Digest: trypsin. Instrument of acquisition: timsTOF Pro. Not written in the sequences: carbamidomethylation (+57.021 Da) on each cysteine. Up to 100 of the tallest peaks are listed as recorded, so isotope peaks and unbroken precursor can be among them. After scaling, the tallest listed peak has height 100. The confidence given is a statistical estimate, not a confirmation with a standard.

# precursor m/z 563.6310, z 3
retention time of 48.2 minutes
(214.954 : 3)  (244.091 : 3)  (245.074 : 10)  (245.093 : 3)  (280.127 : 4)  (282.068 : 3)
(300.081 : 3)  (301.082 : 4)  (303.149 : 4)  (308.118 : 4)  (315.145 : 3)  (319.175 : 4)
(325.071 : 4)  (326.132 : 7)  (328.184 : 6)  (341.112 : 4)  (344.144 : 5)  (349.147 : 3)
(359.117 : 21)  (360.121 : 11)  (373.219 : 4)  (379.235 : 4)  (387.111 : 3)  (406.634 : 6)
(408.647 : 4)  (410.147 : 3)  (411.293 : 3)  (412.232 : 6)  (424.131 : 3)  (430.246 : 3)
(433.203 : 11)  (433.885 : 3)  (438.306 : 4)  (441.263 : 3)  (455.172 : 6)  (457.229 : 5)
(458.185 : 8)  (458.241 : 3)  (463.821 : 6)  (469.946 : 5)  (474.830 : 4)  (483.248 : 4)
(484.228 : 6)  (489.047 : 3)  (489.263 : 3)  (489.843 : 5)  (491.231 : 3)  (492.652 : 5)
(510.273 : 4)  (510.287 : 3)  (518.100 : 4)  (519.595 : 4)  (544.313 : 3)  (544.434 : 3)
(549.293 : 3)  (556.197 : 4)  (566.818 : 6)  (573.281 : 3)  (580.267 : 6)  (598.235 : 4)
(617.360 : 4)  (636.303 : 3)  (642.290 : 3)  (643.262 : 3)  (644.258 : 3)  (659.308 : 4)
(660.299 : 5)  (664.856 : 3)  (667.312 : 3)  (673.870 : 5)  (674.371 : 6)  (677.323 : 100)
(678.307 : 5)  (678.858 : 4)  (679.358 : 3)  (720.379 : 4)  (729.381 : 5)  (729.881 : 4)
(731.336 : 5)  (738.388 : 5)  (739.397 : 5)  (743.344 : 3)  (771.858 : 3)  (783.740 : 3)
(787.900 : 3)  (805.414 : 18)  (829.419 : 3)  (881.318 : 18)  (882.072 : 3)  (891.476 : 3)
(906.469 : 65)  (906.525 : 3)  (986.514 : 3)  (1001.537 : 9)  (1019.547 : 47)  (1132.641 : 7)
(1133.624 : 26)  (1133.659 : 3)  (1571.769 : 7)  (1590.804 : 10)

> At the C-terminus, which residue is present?
K, that is, lysine.

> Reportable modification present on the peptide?
None to report.

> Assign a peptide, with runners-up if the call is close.
VNEDVIITKPFGNDK - high

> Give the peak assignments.
int(NE) 244.091; int(ED) 245.074; b3-NH3 326.132; int(DVI) 328.184; int(EDV) 344.144; int(NED) 359.117; int(NED) iso1 360.121; int(KPF) 373.219; int(KPFG) 430.246; y4 433.203; int(EDVI) 457.229; b4 458.185; y9²⁺ 510.273; y10²⁺ 566.818; y5 580.267; y6-H2O 659.308; y6-NH3 660.299; y12-H2O²⁺ 664.856; y12²⁺ 673.870; y12²⁺ iso1 674.371; y6 677.323; y13-H2O²⁺ 729.381; y13-H2O²⁺ iso1 729.881; y13²⁺ 738.388; y7 805.414; y8 906.469; y9-H2O 1001.537; y9 1019.547; y10 1132.641; y14-H2O 1571.769

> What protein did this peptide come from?
Clusterin (LOC113071173, A0A6P6MWA2, Carassius auratus), residues 275 to 289 (other genes whose proteins hold it: 7).

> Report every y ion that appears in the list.
y4, y5, y6, y7, y8, y9, y10, y12 and y13.